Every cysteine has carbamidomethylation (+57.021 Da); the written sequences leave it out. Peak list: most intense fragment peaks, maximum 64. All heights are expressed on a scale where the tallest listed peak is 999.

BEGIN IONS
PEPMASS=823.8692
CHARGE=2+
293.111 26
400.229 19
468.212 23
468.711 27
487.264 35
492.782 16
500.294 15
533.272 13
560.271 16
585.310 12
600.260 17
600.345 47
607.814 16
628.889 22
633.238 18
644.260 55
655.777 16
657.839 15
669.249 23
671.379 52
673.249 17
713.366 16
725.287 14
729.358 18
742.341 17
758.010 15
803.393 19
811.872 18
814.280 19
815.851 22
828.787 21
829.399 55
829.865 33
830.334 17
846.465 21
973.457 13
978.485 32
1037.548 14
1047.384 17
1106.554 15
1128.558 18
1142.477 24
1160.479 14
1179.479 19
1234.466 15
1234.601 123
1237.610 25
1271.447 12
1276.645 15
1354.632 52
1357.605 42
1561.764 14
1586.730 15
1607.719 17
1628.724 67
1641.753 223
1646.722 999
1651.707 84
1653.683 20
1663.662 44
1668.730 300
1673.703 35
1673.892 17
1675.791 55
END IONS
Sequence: YETM[Oxidation]QCFALSQPR (0.90)
PTMs: oxidation on M4
Calculated mass: 1645.7229 Da
Precursor mass error: +0.6 ppm
Taxon: Mus musculus
Observed mass: 1645.724 Da
Order not fixed by the main ion series: T3-M4, C6-F7, Q11-R13
Fragment matches: 1646.722: parent, 1354.632: y(11), 671.379: y(6), 600.345: y(5), 487.264: y(4), 978.485: y(8), 293.111: b(2), 1142.477: b(9)-H2O, 669.249: b(5), 400.229: y(3), 742.341: y(12)++, 1047.384: b(8), 1106.554: y(9), 1160.479: b(9)

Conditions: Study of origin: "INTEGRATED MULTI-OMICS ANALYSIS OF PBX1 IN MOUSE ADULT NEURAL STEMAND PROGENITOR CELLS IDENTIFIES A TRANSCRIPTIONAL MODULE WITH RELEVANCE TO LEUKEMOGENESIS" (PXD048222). The material is from Mus musculus. The protease here was trypsin. For these measurements the instrument was timsTOF Pro 2. The software merged each recognised isotope cluster into one peak at charge 1.